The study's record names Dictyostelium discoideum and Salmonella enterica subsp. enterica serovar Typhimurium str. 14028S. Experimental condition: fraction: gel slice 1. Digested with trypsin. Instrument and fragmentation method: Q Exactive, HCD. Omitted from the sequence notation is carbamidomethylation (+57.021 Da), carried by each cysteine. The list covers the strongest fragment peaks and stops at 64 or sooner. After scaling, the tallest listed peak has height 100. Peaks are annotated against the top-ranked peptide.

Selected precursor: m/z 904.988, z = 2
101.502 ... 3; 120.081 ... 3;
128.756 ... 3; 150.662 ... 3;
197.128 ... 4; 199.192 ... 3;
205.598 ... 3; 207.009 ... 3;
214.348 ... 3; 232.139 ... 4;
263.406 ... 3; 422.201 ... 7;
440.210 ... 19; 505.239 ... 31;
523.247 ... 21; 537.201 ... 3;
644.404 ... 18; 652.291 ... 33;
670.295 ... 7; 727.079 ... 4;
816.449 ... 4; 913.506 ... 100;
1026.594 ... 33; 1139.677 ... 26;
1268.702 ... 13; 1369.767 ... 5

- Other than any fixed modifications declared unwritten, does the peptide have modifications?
  Yes. Reportable: cyclisation to pyroglutamate on the N-terminus.

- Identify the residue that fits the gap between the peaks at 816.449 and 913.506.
  Taking the difference yields 97.057, in agreement with proline (P), residue mass 97.053.

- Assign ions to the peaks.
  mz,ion
232.139,y2 +GR
644.404,y6
816.449,y8 +GD
913.506,y9 +P
1026.594,y10 +L
1139.677,y11 +I
1268.702,y12 +E
1369.767,y13 +T
440.210,b4
670.295,b6 +TE
422.201,b4-H2O
523.247,b5-H2O
652.291,b6-H2O
197.128,a2

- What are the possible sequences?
  [Gln->pyro-Glu]-QINTTEILPGDIVSIGR
ID confidence: almost certain
Runners-up: nothing close